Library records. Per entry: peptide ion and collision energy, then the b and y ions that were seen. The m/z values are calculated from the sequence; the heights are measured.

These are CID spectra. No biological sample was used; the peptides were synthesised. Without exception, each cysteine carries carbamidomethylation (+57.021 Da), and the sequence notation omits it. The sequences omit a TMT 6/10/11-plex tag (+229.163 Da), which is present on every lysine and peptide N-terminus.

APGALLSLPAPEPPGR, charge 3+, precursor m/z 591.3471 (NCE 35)
326.674	100	y6²⁺
362.193	10	y7²⁺
410.719	220	y8²⁺
426.246	60	y4
510.777	10	y10²⁺
526.319	50	b4
555.289	20	y5
567.319	20	y11²⁺
623.861	30	y12²⁺
639.403	70	b5
652.341	120	y6
723.378	20	y7
752.487	20	b6
820.431	999	y8
839.519	30	b7
952.603	150	b8

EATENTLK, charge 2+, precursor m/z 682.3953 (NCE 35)
359.213	350	b1
376.276	500	y1
417.250	10	y5²⁺
430.250	260	b2
489.360	190	y2
503.293	60	y7²⁺
531.298	190	b3
590.407	200	y3
660.340	999	b4
704.450	350	y4
774.383	180	b5
833.493	200	y5
875.431	210	b6
934.541	300	y6
988.515	240	b7
1005.578	440	y7

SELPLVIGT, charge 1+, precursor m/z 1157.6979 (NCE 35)
446.245	115	b2
559.329	346	b3
599.376	26	y6
656.382	64	b4
712.460	13	y7
769.466	346	b5
841.503	38	y8
868.534	884	b6
981.618	999	b7
1038.640	768	b8

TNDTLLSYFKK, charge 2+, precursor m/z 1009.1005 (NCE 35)
331.218	50	b1
376.276	200	y1
445.261	50	b2
560.288	879	b3
565.852	70	y5²⁺
622.394	30	y6²⁺
661.335	150	b4
678.936	70	y7²⁺
729.460	589	y8²⁺
733.534	300	y2
774.419	180	b5
786.974	40	y9²⁺
821.466	260	b10²⁺
843.995	120	y10²⁺
880.602	480	y3
887.504	529	b6
974.536	200	b7
1043.665	180	y4
1130.697	440	y5
1137.599	160	b8
1243.781	430	y6
1284.667	110	b9
1356.865	140	y7
1457.913	999	y8
1572.940	130	y9
1641.925	160	b10
1686.983	90	y10

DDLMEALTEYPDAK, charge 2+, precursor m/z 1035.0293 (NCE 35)
345.197	104	b1
376.276	333	y1
447.313	999	y2
460.224	500	b2
562.340	42	y3
573.308	291	b3
659.393	687	y4
704.349	375	b4
805.421	208	y12²⁺
822.456	645	y5
833.391	833	b5
904.428	812	b6
951.498	229	y6
1017.512	624	b7
1052.546	416	y7
1118.560	166	b8
1165.630	250	y8
1236.667	291	y9
1247.603	500	b9
1365.710	125	y10
1410.666	479	b10
1496.750	104	y11
1609.834	166	y12
1622.746	333	b12
1693.783	62	b13
1724.861	42	y13

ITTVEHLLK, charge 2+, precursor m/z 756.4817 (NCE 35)
343.254	320	b1
370.255	20	y4²⁺
376.276	909	y1
434.776	10	y5²⁺
444.302	150	b2
455.763	100	b6²⁺
484.311	50	y6²⁺
489.360	789	y2
512.305	200	b7²⁺
534.834	10	y7²⁺
545.350	360	b3
568.847	40	b8²⁺
585.358	100	y8²⁺
602.444	519	y3
644.418	450	b4
739.503	999	y4
773.461	829	b5
868.545	589	y5
910.520	480	b6
967.614	300	y6
1023.604	519	b7
1068.661	290	y7
1136.688	549	b8
1169.709	739	y8

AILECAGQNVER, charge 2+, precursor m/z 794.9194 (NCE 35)
301.207	589	b1
304.162	40	y2
387.199	20	y7²⁺
403.230	50	y3
414.291	769	b2
517.273	110	y4
527.375	589	b3
531.735	10	y9²⁺
645.331	70	y5
656.418	859	b4
702.353	360	y6
773.390	400	y7
816.449	340	b5
887.486	400	b6
933.421	899	y8
944.507	190	b7
1062.463	739	y9
1072.566	250	b8
1175.547	999	y10
1186.609	200	b9
1285.677	170	b10
1288.631	639	y11
1414.720	450	b11

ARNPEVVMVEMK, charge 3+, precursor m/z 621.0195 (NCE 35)
188.642	10	y1²⁺
229.158	60	b2²⁺
286.179	60	b3²⁺
301.207	20	b1
334.706	20	b4²⁺
368.217	20	y4²⁺
376.276	430	y1
399.227	410	b5²⁺
448.761	340	b6²⁺
457.308	50	b2
483.272	20	y6²⁺
498.295	999	b7²⁺
507.316	649	y2
532.806	20	y7²⁺
563.816	809	b8²⁺
571.351	190	b3
597.327	20	y8²⁺
613.350	230	b9²⁺
636.359	649	y3
645.854	10	y9²⁺
668.404	40	b4
677.871	849	b10²⁺
702.875	40	y10²⁺
735.427	480	y4
743.391	190	b11²⁺
780.926	40	y11²⁺
797.447	80	b5
866.468	320	y5
896.515	130	b6
965.536	110	y6
995.584	160	b7
1064.604	50	y7
1126.624	90	b8
1225.693	20	b9
1290.700	30	y9

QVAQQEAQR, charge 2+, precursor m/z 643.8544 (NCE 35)
252.132	20	y4²⁺
303.178	20	y2
358.229	859	b1
374.215	619	y3
380.191	20	y6²⁺
457.297	869	b2
465.244	20	y8²⁺
503.257	120	y4
528.334	559	b3
631.316	160	y5
656.393	440	b4
759.374	230	y6
784.451	340	b5
830.411	889	y7
913.494	979	b6
929.480	999	y8
984.531	340	b7
1112.590	380	b8

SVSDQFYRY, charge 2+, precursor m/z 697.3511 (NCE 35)
317.202	60	b1
338.182	10	y2
388.690	30	y5²⁺
416.271	60	b2
501.246	20	y3
503.303	40	b3
606.814	300	b8²⁺
618.330	999	b4
648.314	30	y4
746.388	150	b5
776.373	889	y5
891.400	30	y6
893.457	210	b6
978.432	100	y7
1056.520	90	b7
1077.500	70	y8